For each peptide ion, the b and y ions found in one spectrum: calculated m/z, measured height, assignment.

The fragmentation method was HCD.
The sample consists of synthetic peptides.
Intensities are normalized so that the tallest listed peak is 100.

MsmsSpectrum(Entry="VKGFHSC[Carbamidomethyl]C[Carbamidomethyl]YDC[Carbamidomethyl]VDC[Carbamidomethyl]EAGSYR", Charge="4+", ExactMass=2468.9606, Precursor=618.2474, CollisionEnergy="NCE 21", ms2=[(959.355, 32, "b15^2"), (957.373, 23, "y8"), (894.833, 19, "b14^2"), (842.346, 21, "y7"), (814.818, 59, "b13^2"), (757.305, 34, "b12^2"), (707.771, 61, "b11^2"), (682.315, 34, "y6"), (663.585, 8, "b16^3"), (639.906, 13, "b15^3"), (627.755, 18, "b10^2"), (596.891, 5, "b14^3"), (570.242, 6, "b9^2"), (569.319, 2, "b5"), (553.273, 89, "y5"), (543.548, 22, "b13^3"), (528.724, 2, "y9^2"), (505.206, 5, "b12^3"), (488.710, 2, "b8^2"), (482.236, 100, "y4"), (479.190, 11, "y8^2"), (472.183, 9, "b11^3"), (425.214, 11, "y3"), (421.677, 17, "y7^2"), (418.839, 3, "b10^3"), (341.661, 2, "y6^2"), (338.182, 6, "y2"), (277.140, 10, "y5^2"), (241.622, 2, "y4^2"), (228.171, 2, "b2"), (175.119, 2, "y1")])

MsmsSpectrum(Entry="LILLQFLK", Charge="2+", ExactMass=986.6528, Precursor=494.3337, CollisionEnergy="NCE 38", ms2=[(874.576, 14, "y7"), (761.492, 100, "y6"), (648.408, 42, "y5"), (535.324, 35, "y4"), (407.265, 48, "y3"), (340.259, 10, "b3"), (260.197, 28, "y2"), (227.175, 66, "b2"), (147.113, 39, "y1")])

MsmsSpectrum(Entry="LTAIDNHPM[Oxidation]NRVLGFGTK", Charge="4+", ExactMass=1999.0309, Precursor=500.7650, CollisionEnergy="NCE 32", ms2=[(1235.656, 10, "y11"), (857.938, 27, "y15^2"), (801.396, 75, "y14^2"), (743.883, 37, "y13^2"), (721.424, 4, "y7"), (686.861, 24, "y12^2"), (629.656, 42, "y17^3"), (618.332, 100, "y11^2"), (595.974, 69, "y16^3"), (572.295, 49, "y15^3"), (534.600, 35, "y14^3"), (509.272, 12, "y5"), (496.258, 16, "y13^3"), (383.198, 4, "b7^2"), (305.182, 5, "y3"), (248.160, 5, "y2"), (215.139, 39, "b2"), (147.113, 36, "y1")])

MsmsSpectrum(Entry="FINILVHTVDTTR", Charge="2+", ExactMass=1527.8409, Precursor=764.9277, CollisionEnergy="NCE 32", ms2=[(1268.696, 27, "y11"), (1154.653, 15, "y10"), (1152.641, 4, "b10"), (1041.569, 70, "y9"), (928.485, 81, "y8"), (837.498, 5, "b7"), (829.416, 100, "y7"), (700.439, 3, "b6"), (692.357, 34, "y6"), (691.394, 4, "y12^2"), (634.852, 27, "y11^2"), (601.371, 9, "b5"), (591.310, 11, "y5"), (577.830, 7, "y10^2"), (521.288, 11, "y9^2"), (492.241, 7, "y4"), (488.287, 34, "b4"), (464.746, 4, "y8^2"), (415.212, 9, "y7^2"), (377.214, 26, "y3"), (375.203, 78, "b3"), (261.160, 24, "b2"), (175.119, 7, "y1")])

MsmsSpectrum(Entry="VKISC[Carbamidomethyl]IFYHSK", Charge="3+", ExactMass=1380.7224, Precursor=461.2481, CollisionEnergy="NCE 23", ms2=[(794.420, 7, "y6"), (701.401, 15, "b6"), (681.336, 50, "y5"), (641.834, 47, "y10^2"), (618.316, 6, "b10^2"), (588.317, 33, "b5"), (577.787, 100, "y9^2"), (574.800, 8, "b9^2"), (534.267, 34, "y4"), (521.245, 24, "y8^2"), (477.729, 10, "y7^2"), (397.713, 5, "y6^2"), (371.204, 11, "y3"), (351.204, 7, "b6^2"), (341.255, 5, "b3"), (341.171, 12, "y5^2"), (294.662, 9, "b5^2"), (267.637, 3, "y4^2"), (234.145, 10, "y2"), (228.171, 16, "b2"), (147.113, 22, "y1")])

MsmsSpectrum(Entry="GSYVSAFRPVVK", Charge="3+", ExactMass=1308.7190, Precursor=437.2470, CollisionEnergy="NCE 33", ms2=[(1002.609, 7, "y9"), (903.541, 100, "y8"), (816.509, 24, "y7"), (745.472, 21, "y6"), (598.404, 4, "y5"), (583.340, 7, "y10^2"), (501.808, 46, "y9^2"), (452.274, 75, "y8^2"), (442.302, 7, "y4"), (408.758, 11, "y7^2"), (373.240, 3, "y6^2"), (308.124, 5, "b3"), (246.181, 12, "y2"), (173.128, 2, "y3^2"), (147.113, 34, "y1"), (145.061, 16, "b2")])

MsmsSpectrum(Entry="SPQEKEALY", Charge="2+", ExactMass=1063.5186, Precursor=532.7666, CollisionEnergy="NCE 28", ms2=[(977.494, 1, "y8"), (883.452, 26, "b8"), (880.441, 9, "y7"), (770.368, 25, "b7"), (752.383, 9, "y6"), (623.340, 5, "y5"), (570.288, 3, "b5"), (495.245, 1, "y4"), (489.251, 59, "y8^2"), (442.230, 12, "b8^2"), (440.724, 6, "y7^2"), (385.688, 15, "b7^2"), (366.202, 1, "y3"), (350.169, 2, "b6^2"), (313.151, 4, "b3"), (295.165, 18, "y2"), (285.648, 1, "b5^2"), (185.092, 21, "b2"), (182.081, 100, "y1")])

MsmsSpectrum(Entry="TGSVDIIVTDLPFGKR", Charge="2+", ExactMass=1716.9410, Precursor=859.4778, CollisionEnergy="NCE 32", ms2=[(1472.847, 2, "y13"), (1373.779, 26, "y12"), (1258.752, 17, "y11"), (1145.668, 82, "y10"), (1114.599, 1, "b11"), (1032.584, 100, "y9"), (1001.515, 2, "b10"), (933.515, 70, "y8"), (886.488, 1, "b9"), (832.468, 23, "y7"), (808.954, 1, "y15^2"), (785.440, 4, "b8"), (780.443, 2, "y14^2"), (736.927, 2, "y13^2"), (717.441, 71, "y6"), (687.393, 7, "y12^2"), (686.372, 13, "b7"), (629.880, 3, "y11^2"), (604.357, 39, "y5"), (573.288, 31, "b6"), (516.795, 2, "y9^2"), (507.304, 3, "y4"), (467.261, 1, "y8^2"), (460.204, 54, "b5"), (360.235, 5, "y3"), (345.177, 6, "b4"), (303.214, 1, "y2"), (246.108, 26, "b3"), (175.119, 15, "y1"), (159.076, 9, "b2")])

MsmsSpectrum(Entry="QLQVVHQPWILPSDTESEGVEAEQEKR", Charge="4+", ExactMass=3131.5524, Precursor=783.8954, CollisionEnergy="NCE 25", ms2=[(1390.645, 1, "y12"), (1342.763, 3, "b11"), (1261.602, 2, "y11"), (1229.679, 3, "b10"), (1174.570, 1, "y10"), (1150.556, 6, "y20^2"), (1116.595, 2, "b9"), (1102.029, 1, "y19^2"), (1045.527, 4, "y9"), (1008.990, 7, "y18^2"), (1002.172, 1, "y26^3"), (988.506, 2, "y8"), (964.477, 6, "y25^3"), (952.448, 22, "y17^2"), (921.791, 2, "y24^3"), (895.906, 100, "y16^2"), (889.437, 6, "y7"), (888.768, 1, "y23^3"), (855.745, 1, "y22^3"), (847.379, 7, "y15^2"), (833.463, 5, "b7"), (803.863, 4, "y14^2"), (767.373, 7, "y20^3"), (760.395, 4, "y6"), (746.350, 4, "y13^2"), (720.411, 1, "b12^2"), (705.404, 3, "b6"), (695.826, 1, "y12^2"), (689.358, 2, "y5"), (671.885, 4, "b11^2"), (635.301, 11, "y17^3"), (631.305, 2, "y11^2"), (615.343, 13, "b10^2"), (597.606, 44, "y16^3"), (587.789, 1, "y10^2"), (568.345, 1, "b5"), (560.315, 2, "y4"), (558.801, 15, "b9^2"), (523.267, 2, "y9^2"), (469.277, 1, "b4"), (465.761, 2, "b8^2"), (445.222, 1, "y7^2"), (432.257, 1, "y3"), (417.235, 3, "b7^2"), (380.701, 1, "y6^2"), (370.208, 3, "b3"), (303.214, 4, "y2"), (242.150, 8, "b2"), (175.119, 2, "y1")])

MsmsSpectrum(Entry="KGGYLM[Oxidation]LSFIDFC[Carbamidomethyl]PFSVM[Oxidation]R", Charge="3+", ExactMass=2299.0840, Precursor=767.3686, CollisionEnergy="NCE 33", ms2=[(1548.723, 2, "b13"), (1434.654, 1, "y11"), (1388.692, 8, "b12"), (1287.586, 2, "y10"), (1241.623, 29, "b11"), (1174.502, 11, "y9"), (1126.597, 8, "b10"), (1059.475, 8, "y8"), (1013.512, 27, "b9"), (912.407, 16, "y7"), (866.444, 16, "b8"), (779.412, 14, "b7"), (761.347, 1, "y12^2"), (752.376, 100, "y6"), (694.850, 1, "b12^2"), (666.328, 12, "b6"), (655.323, 14, "y5"), (621.315, 3, "b11^2"), (563.802, 1, "b10^2"), (519.293, 10, "b5"), (508.255, 17, "y4"), (507.260, 2, "b9^2"), (456.707, 8, "y7^2"), (433.726, 5, "b8^2"), (421.223, 5, "y3"), (406.208, 3, "b4"), (390.210, 1, "b7^2"), (376.692, 23, "y6^2"), (333.668, 6, "b6^2"), (322.154, 3, "y2"), (175.119, 5, "y1"), (136.074, 3, "imm(Y)")])

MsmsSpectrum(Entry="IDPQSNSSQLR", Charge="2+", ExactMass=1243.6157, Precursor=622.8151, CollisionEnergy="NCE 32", ms2=[(1131.539, 2, "y10"), (1016.512, 11, "y9"), (919.459, 9, "y8"), (791.401, 35, "y7"), (704.369, 7, "y6"), (590.326, 6, "y5"), (566.273, 4, "y10^2"), (541.262, 1, "b5"), (508.760, 100, "y9^2"), (503.294, 4, "y4"), (460.233, 3, "y8^2"), (454.230, 1, "b4"), (416.262, 1, "y3"), (288.203, 2, "y2"), (229.118, 4, "b2"), (175.119, 4, "y1")])

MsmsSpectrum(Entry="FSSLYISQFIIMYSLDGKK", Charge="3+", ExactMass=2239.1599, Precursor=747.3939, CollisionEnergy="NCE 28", ms2=[(1529.803, 15, "y13"), (1314.713, 17, "y11"), (1167.644, 21, "y10"), (1054.560, 52, "y9"), (1047.053, 27, "y18^2"), (1003.537, 54, "y17^2"), (960.021, 22, "y16^2"), (941.476, 48, "y8"), (926.462, 8, "b8"), (903.479, 100, "y15^2"), (821.947, 61, "y14^2"), (810.436, 31, "y7"), (765.405, 65, "y13^2"), (721.889, 20, "y12^2"), (711.371, 3, "b6"), (657.860, 8, "y11^2"), (647.372, 19, "y6"), (598.287, 2, "b5"), (584.326, 3, "y10^2"), (560.340, 4, "y5"), (471.242, 10, "y8^2"), (447.256, 4, "y4"), (435.224, 4, "b4"), (332.229, 9, "y3"), (322.140, 11, "b3"), (235.108, 45, "b2"), (147.113, 11, "y1")])